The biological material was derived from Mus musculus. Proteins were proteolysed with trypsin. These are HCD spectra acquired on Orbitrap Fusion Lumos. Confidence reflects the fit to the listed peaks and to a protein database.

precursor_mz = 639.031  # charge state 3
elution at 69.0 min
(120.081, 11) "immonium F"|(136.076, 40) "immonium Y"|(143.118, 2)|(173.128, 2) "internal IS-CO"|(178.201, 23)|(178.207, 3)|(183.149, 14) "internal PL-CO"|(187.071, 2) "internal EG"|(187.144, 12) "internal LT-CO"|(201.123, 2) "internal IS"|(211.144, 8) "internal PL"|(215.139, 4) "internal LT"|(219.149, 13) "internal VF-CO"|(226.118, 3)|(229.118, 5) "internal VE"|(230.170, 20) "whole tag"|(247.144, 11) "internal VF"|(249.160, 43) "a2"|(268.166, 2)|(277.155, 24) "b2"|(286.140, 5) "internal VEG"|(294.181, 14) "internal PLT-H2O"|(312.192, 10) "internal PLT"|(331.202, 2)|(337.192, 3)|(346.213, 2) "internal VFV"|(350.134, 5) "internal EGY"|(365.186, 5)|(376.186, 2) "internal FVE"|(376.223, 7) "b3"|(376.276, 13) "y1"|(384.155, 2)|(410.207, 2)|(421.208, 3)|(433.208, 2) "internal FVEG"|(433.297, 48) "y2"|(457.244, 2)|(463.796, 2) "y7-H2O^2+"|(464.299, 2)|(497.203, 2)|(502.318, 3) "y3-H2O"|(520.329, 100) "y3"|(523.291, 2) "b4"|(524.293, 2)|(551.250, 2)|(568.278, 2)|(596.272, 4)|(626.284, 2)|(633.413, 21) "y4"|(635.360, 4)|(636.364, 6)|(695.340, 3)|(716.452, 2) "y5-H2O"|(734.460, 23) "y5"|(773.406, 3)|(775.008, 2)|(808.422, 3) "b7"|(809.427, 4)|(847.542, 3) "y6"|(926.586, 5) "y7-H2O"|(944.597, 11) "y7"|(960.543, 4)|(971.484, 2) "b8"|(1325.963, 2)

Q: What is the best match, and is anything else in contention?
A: YIVFVEGYPLTISGK(+229.16)
Match confidence: 99%